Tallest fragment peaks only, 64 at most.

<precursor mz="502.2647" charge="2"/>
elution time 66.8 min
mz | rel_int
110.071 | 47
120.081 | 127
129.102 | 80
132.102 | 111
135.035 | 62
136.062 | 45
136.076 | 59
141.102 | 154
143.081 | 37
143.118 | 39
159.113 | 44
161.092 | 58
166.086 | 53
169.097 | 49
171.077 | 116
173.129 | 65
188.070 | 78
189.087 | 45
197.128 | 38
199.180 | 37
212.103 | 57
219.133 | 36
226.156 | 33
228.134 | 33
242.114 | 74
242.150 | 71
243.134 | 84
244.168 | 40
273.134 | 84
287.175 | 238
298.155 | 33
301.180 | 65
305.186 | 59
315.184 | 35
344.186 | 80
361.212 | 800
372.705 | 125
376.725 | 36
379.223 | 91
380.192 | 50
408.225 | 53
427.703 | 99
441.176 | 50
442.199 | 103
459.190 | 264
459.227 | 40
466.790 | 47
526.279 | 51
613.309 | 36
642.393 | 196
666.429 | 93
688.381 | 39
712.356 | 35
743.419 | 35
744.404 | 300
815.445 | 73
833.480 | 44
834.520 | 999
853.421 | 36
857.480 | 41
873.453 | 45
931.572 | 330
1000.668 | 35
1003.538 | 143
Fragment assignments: 132.102 y1; 219.133 y2; 744.404 y6; 372.705 y6²⁺; 815.445 y7; 408.225 y7²⁺; 189.087 b2; 171.077 b2-H2O; 242.114 b3-H2O; 161.092 a2
Rank 1: TSAPNWKSL 0.90
Molecular formula: C45H70N12O14
Matched intensity: 15%
Bond coverage: 4 of 8
Residues the ladder does not order: T1-S2, P4-K7

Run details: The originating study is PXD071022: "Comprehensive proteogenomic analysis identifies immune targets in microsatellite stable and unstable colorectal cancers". Organism of origin: Homo sapiens. Recorded for this sample: material: primary tumor tissue (colon); clinical group: gastrointestinal stromal tumor; extract: HLA class I peptides (W6/32 immunoprecipitation). The peptides were not produced by a protease digestion step. Instrument = Orbitrap Ascend.